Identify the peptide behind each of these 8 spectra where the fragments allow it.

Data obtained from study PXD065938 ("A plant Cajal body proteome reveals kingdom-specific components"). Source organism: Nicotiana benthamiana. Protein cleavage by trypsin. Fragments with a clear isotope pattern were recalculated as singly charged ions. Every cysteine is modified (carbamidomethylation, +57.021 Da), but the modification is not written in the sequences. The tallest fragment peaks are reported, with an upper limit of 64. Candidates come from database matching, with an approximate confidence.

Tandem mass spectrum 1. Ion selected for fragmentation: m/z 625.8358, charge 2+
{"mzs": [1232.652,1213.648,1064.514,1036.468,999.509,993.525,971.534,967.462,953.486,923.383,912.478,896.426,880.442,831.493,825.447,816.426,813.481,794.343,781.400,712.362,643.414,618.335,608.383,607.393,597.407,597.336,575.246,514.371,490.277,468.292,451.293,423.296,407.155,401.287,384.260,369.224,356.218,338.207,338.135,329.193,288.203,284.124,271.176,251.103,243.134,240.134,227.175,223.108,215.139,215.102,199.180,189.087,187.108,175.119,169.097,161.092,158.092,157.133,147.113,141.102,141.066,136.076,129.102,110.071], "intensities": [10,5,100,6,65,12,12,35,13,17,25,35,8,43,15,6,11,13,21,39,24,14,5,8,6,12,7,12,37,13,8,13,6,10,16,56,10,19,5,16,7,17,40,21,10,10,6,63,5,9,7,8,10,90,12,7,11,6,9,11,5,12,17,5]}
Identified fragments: 110.071 is H immonium | 129.102 is y1-H2O | 147.113 is y1 | 816.426 is y7 | 953.486 is y8
Possible identities:
- SPLHICPEVAK: 55%

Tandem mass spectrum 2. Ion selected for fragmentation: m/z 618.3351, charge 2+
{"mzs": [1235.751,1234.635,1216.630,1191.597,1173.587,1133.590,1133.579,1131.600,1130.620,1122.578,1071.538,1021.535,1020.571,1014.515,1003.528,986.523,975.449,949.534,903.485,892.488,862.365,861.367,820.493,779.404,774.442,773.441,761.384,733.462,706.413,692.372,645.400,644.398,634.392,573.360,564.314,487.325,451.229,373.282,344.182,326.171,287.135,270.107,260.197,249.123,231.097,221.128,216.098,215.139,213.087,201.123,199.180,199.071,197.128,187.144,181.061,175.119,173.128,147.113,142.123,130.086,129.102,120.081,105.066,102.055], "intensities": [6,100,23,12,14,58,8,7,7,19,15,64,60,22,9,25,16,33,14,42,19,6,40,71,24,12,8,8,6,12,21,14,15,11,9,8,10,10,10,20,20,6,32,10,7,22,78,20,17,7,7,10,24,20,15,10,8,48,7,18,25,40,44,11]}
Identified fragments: 102.055 is E immonium | 120.081 is F immonium | 175.119 is y1 | 187.144 is a2 | 197.128 is b2-H2O | 215.139 is b2 | 287.135 is y2-NH3 | 326.171 is b3-H2O | 344.182 is b3 | 451.229 is y3 | 564.314 is y4 | 692.372 is y5 | 779.404 is y6 | 892.488 is y7 | 1003.528 is y8-H2O | 1021.535 is y8 | 1122.578 is y9
Possible identities:
- LTEISQLFER: 99%

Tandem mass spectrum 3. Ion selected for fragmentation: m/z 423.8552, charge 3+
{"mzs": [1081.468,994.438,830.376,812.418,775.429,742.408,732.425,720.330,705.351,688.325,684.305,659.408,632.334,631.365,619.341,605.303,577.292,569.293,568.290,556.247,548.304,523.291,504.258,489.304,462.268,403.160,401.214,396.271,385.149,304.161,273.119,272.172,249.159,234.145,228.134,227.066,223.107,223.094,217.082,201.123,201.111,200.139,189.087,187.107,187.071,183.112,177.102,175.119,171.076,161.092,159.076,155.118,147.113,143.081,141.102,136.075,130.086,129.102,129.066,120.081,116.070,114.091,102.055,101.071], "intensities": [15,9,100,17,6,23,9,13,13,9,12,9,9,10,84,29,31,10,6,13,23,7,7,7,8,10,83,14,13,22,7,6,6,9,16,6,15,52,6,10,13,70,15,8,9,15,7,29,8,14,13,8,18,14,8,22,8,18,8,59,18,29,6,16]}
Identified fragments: 101.071 is Q immonium | 102.055 is E immonium | 120.081 is F immonium | 136.075 is Y immonium | 161.092 is a2 | 171.076 is b2-H2O | 175.119 is y1 | 189.087 is b2 | 304.161 is y2 | 556.247 is y4 | 684.305 is y5 | 994.438 is y7 | 1081.468 is y8
Possible identities:
- STSYFQHDER: 99%

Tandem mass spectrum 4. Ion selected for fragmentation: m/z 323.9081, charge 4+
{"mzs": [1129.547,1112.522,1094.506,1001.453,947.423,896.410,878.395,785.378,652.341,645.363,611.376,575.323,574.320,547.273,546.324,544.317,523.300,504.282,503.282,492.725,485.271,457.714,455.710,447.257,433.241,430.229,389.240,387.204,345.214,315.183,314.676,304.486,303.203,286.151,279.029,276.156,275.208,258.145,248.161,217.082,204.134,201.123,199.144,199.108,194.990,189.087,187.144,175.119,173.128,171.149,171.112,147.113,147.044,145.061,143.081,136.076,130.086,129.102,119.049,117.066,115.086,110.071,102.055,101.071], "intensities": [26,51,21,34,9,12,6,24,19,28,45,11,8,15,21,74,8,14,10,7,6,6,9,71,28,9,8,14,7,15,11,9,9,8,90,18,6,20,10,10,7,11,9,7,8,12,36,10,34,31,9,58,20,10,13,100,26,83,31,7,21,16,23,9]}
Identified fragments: 102.055 is E immonium | 110.071 is H immonium | 129.102 is y1-H2O | 130.086 is y1-NH3 | 136.076 is Y immonium | 147.113 is y1 | 275.208 is y2 | 457.714 is y7²⁺ | 523.300 is y4-H2O | 652.341 is y5-H2O | 785.378 is y6 | 896.410 is y7-H2O | 1001.453 is y8 | 1112.522 is y9-NH3 | 1129.547 is y9
Possible identities:
- YKSEDEEHKK: 99%

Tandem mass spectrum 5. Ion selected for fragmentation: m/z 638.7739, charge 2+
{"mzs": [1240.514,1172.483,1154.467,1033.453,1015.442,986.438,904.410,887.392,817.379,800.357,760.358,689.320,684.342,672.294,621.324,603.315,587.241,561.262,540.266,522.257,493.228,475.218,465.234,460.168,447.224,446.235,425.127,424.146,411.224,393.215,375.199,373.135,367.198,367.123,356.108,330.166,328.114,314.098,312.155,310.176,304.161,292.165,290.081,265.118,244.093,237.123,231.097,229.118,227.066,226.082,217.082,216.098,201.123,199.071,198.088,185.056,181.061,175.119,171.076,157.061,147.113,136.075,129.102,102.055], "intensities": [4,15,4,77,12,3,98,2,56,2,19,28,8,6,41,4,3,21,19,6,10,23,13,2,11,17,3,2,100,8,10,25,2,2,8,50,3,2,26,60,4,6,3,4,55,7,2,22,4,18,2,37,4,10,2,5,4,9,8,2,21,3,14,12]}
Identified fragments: 102.055 is E immonium | 175.119 is y1 | 199.071 is internal ES-H2O | 216.098 is a2 | 217.082 is internal ES | 226.082 is b2-H2O | 227.066 is b2-NH3 | 244.093 is b2 | 304.161 is y2 | 356.108 is b3-NH3 | 373.135 is b3 | 375.199 is y3 | 446.235 is y4 | 460.168 is b4 | 561.262 is y5 | 672.294 is y6-NH3 | 689.320 is y6 | 760.358 is y7 | 800.357 is y8-NH3 | 817.379 is y8 | 887.392 is y9-NH3 | 904.410 is y9 | 1015.442 is y10-H2O | 1033.453 is y10
Possible identities:
- NEESGAQDAAER: 99%

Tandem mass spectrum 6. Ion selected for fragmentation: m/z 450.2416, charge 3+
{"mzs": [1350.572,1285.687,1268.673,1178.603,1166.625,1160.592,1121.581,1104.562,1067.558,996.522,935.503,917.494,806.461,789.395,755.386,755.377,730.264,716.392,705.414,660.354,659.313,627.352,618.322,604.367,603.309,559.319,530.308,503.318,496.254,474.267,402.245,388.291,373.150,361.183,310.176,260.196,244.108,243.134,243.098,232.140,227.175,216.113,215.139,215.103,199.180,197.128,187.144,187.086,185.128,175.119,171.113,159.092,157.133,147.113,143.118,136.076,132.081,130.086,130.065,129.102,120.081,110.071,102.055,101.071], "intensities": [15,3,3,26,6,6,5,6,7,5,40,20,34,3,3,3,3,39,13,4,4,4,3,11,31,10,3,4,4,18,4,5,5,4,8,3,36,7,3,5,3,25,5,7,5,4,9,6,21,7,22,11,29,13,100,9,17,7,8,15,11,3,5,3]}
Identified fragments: 102.055 is E immonium | 129.102 is y1-H2O | 130.086 is y1-NH3 | 143.118 is a2 | 147.113 is y1 | 159.092 is W immonium | 171.113 is b2 | 216.113 is internal GW-CO | 244.108 is internal GW | 260.196 is y2 | 373.150 is internal GWE | 388.291 is y3 | 503.318 is y4 | 604.367 is y5 | 705.414 is y6 | 806.461 is y7 | 917.494 is y8-H2O | 935.503 is y8 | 1104.562 is y9-NH3 | 1121.581 is y9 | 1160.592 is y10-H2O | 1178.603 is y10
Possible identities:
- GLGWETTTDKLK: 99%

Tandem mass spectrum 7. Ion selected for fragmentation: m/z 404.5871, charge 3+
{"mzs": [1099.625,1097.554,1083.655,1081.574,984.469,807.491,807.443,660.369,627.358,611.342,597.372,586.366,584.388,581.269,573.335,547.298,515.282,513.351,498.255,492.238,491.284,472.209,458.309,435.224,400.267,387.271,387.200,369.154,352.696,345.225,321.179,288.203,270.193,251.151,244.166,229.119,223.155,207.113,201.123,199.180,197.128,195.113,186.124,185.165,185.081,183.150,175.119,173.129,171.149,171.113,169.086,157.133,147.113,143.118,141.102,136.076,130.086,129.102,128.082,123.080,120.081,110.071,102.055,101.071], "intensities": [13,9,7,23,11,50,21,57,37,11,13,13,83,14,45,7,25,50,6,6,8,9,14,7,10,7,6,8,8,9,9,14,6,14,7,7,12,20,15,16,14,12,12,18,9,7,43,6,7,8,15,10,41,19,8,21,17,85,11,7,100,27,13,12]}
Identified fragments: 102.055 is E immonium | 129.102 is y1-H2O | 130.086 is y1-NH3 | 147.113 is y1 | 244.166 is y2 | 400.267 is y3 | 498.255 is b5-NH3 | 513.351 is y4 | 515.282 is b5 | 584.388 is y5 | 611.342 is b6-NH3 | 1083.655 is y10
Possible identities:
- KVETGLALRPK: 99%

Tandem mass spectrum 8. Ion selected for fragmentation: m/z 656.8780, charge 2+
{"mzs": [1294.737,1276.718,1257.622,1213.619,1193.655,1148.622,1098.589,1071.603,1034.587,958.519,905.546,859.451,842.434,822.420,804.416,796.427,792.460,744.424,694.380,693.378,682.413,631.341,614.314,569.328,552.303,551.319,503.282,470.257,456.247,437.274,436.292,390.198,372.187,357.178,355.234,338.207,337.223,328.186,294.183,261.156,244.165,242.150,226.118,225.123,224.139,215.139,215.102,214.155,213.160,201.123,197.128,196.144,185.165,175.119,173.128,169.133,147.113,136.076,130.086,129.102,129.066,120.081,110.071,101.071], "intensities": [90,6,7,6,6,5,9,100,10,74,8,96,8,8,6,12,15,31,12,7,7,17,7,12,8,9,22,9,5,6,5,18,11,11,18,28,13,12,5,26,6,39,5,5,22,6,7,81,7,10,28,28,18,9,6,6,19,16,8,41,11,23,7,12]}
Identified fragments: 101.071 is a1 | 129.102 is y1-H2O | 130.086 is y1-NH3 | 147.113 is y1 | 185.165 is internal LV-CO | 213.160 is internal LV | 214.155 is a2 | 215.102 is internal VD | 224.139 is b2-H2O | 225.123 is b2-NH3 | 242.150 is b2 | 261.156 is y2 | 328.186 is internal LVD | 337.223 is b3-H2O | 338.207 is b3-NH3 | 355.234 is b3 | 357.178 is internal DLQ | 372.187 is y3-H2O | 390.198 is y3 | 436.292 is b4-H2O | 437.274 is b4-NH3 | 456.247 is internal VDLQ | 470.257 is internal DLQI | 503.282 is y4 | 551.319 is b5-H2O | 552.303 is b5-NH3 | 569.328 is b5 | 614.314 is y5-NH3 | 631.341 is y5 | 682.413 is b6 | 744.424 is y6 | 792.460 is b7-H2O | 859.451 is y7 | 905.546 is b8-H2O | 958.519 is y8 | 1034.587 is b9-H2O | 1071.603 is y9 | 1148.622 is b10-H2O
Possible identities:
- QILVDLQIENK: 99%